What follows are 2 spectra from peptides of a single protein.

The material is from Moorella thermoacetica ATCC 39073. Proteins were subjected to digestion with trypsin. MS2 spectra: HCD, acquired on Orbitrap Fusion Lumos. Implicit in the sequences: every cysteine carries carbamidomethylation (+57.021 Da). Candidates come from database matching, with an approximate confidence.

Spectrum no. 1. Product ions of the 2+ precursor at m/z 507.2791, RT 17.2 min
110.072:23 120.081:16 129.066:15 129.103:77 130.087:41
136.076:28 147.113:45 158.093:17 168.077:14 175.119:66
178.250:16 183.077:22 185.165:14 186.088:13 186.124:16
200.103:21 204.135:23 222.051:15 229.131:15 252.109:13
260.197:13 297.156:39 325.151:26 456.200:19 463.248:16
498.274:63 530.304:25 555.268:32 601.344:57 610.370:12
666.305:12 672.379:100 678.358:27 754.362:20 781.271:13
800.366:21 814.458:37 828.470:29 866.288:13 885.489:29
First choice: AQGFHNVIK (near certain, 99%)
Peak identities:
110.072:23[imm H] 120.081:16[imm F] 129.066:15[none] 129.103:77[y1-H2O] 130.087:41[y1-NH3]
136.076:28[none] 147.113:45[y1] 158.093:17[none] 168.077:14[none] 175.119:66[none]
178.250:16[none] 183.077:22[b2-NH3] 185.165:14[none] 186.088:13[none] 186.124:16[none]
200.103:21[b2] 204.135:23[none] 222.051:15[none] 229.131:15[a3] 252.109:13[none]
260.197:13[y2] 297.156:39[none] 325.151:26[none] 456.200:19[internal GFHN] 463.248:16[y8-NH3++]
498.274:63[parent-H2O++] 530.304:25[none] 555.268:32[none] 601.344:57[none] 610.370:12[y5]
666.305:12[none] 672.379:100[none] 678.358:27[none] 754.362:20[b7] 781.271:13[none]
800.366:21[none] 814.458:37[y7] 828.470:29[none] 866.288:13[none] 885.489:29[none]

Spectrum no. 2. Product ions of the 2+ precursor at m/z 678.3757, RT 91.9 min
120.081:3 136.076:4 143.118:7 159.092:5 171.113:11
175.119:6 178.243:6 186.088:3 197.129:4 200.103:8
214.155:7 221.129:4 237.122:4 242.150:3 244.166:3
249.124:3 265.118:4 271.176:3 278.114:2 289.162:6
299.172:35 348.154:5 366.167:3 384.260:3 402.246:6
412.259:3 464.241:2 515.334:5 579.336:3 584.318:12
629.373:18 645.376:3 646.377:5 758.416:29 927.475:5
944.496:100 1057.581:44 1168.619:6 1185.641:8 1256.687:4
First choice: VAQIWENLLNR (near certain, 99%)
Peak identities:
120.081:3[none] 136.076:4[none] 143.118:7[a2] 159.092:5[imm W] 171.113:11[b2]
175.119:6[y1] 178.243:6[none] 186.088:3[none] 197.129:4[none] 200.103:8[internal AQ]
214.155:7[internal QI-CO] 221.129:4[none] 237.122:4[none] 242.150:3[internal QI] 244.166:3[none]
249.124:3[none] 265.118:4[none] 271.176:3[a3] 278.114:2[none] 289.162:6[y2]
299.172:35[b3] 348.154:5[none] 366.167:3[none] 384.260:3[a4] 402.246:6[y3]
412.259:3[b4] 464.241:2[y7-NH3++] 515.334:5[y4] 579.336:3[none] 584.318:12[y9-H2O++]
629.373:18[y5] 645.376:3[none] 646.377:5[none] 758.416:29[y6] 927.475:5[y7-NH3]
944.496:100[y7] 1057.581:44[y8] 1168.619:6[y9-NH3] 1185.641:8[y9] 1256.687:4[y10]

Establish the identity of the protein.
Monosaccharide ABC transporter substrate-binding protein, CUT2 family (Moth_0699, Q2RKM1).

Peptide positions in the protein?
AQGFHNVIK (192-200), VAQIWENLLNR (220-230).

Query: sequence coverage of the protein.
That is 20 of 358 residues, so 6%.